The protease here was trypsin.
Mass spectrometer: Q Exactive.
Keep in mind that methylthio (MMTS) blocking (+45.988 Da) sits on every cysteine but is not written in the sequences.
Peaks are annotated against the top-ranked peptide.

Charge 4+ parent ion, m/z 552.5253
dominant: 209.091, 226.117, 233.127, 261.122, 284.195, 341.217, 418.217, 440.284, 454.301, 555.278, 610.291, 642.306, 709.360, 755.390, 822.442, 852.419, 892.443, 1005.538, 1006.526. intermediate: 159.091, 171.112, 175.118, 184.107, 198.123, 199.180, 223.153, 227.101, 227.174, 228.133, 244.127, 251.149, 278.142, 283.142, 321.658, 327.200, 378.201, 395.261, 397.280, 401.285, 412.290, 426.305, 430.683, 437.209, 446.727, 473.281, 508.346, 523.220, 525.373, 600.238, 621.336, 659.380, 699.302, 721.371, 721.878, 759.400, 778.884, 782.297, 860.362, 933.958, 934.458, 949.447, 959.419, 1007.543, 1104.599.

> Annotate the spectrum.
| m/z | ion |
|---|---|
| 175.118 | y(1) |
| 418.217 | y(3) |
| 555.278 | y(4) |
| 278.142 | y(4)++ |
| 642.306 | y(5) |
| 321.658 | y(5)++ |
| 755.390 | y(6) |
| 378.201 | y(6)++ |
| 892.443 | y(7) |
| 446.727 | y(7)++ |
| 1005.538 | y(8) |
| 1104.599 | y(9) |
| 621.336 | y(10)++ |
| 721.371 | y(12)++ |
| 778.884 | y(13)++ |
| 852.419 | y(14)++ |
| 933.958 | y(15)++ |
| 244.127 | b(2) |
| 226.117 | b(2)-H2O |
| 227.101 | b(2)-NH3 |
| 437.209 | internal AEHV |
| 159.091 | W immonium |
| 721.878 | y(12)++ M+1 |
| 934.458 | y(15)++ M+1 |

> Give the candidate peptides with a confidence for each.
1. DKPYFDAEHVIHISHGWR: 99%

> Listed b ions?
b2.

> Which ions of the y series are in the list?
y1, y3, y4, y5, y6, y7, y8, y9, y10, y12, y13, y14 and y15.

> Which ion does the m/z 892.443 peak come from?
For m/z 892.443, the assignment is y(7): the last 7 residues (HISHGWR), charge 1+.

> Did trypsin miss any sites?
None were missed.